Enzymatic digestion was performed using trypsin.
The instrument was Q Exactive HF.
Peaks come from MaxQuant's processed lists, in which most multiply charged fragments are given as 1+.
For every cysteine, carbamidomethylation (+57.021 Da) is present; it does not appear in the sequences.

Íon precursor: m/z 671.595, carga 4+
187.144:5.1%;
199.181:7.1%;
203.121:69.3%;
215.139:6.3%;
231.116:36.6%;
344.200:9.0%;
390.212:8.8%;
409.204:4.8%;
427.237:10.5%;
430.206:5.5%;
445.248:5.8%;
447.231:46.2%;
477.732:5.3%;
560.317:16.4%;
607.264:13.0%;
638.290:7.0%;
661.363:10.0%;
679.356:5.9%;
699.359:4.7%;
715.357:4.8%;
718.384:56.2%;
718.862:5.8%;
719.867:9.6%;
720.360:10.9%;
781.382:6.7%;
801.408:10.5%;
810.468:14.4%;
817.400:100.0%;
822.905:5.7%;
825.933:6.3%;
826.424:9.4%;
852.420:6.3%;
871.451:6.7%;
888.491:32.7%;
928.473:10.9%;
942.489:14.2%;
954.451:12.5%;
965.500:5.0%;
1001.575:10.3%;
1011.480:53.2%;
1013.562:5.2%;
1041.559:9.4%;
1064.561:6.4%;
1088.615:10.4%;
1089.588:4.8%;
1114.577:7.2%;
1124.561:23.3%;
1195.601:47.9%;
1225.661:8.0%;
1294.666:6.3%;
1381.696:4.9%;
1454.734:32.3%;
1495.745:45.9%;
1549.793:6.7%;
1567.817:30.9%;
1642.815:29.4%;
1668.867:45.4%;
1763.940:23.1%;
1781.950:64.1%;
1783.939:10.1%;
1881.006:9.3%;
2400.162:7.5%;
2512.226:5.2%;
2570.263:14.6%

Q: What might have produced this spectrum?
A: LGLSDDKVNVFGGSVAIGHPLGCSGAR
Posterior probability: 0.95
Close rivals: nothing close

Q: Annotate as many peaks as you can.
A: y_4 390.21, y_8++ 409.20, y_9++ 477.73, y_6 607.26, y_15++ 719.87, y_8 817.40, y_18++ 871.45, y_19++ 928.47, b_9 942.49, y_9 954.45, y_10 1011.48, a_10 1013.56, b_10 1041.56, y_11 1124.56, y_12 1195.60, y_13 1294.67, y_14 1381.70, y_16 1495.75, y_17 1642.82, y_24 2400.16, y_26 2570.26

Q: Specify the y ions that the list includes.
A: y4, y6, y8, y9, y10, y11, y12, y13, y14, y15, y16, y17, y18, y19, y24 and y26.

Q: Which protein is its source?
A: acetyl-CoA C-acetyltransferase (BJF96_g4310, A0A2J8ECN1), residues 337 to 363.

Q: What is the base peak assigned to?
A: The m/z 817.400 peak is y_8, meaning the last 8 residues (PLGCSGAR), charge 1+.